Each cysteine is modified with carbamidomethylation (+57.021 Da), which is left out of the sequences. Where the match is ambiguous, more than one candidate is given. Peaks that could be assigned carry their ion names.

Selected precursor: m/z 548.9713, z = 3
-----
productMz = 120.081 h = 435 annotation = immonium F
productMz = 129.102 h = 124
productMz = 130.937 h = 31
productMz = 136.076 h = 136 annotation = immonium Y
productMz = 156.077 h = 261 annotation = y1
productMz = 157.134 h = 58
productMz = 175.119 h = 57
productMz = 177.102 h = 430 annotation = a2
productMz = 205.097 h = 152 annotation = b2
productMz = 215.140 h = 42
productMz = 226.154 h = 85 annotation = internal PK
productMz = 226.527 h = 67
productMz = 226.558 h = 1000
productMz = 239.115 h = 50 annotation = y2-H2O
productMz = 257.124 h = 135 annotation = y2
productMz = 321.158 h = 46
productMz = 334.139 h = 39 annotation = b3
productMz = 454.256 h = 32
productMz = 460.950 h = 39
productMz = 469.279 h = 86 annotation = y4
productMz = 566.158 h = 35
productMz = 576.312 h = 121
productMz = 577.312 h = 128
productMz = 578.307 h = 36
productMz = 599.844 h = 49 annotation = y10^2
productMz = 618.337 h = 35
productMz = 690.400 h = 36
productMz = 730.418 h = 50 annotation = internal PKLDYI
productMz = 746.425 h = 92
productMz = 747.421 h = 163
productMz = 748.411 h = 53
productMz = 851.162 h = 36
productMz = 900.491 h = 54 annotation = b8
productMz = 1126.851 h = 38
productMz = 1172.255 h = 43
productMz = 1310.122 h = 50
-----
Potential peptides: {"GFELPKLDYILVTH": "99%"}
PTMs: none; Formula: C79H121N17O21; Share of listed intensity explained: 45%; Bond coverage: 7 of 13; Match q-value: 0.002; Measured neutral mass: 1643.892 Da; Order not fixed by the main ion series: G1-F2, P5-D8, Y9-I10, L11-V12

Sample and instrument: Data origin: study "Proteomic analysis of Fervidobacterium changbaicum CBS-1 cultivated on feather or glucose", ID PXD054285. Sample organism: Fervidobacterium changbaicum. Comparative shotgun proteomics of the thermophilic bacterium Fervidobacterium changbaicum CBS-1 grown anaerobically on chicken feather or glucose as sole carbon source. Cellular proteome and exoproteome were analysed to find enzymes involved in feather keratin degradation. Sample details: strain: CBS-1; genome: CP026721. Proteins were subjected to digestion with trypsin. These spectra were measured on Orbitrap Exploris 480.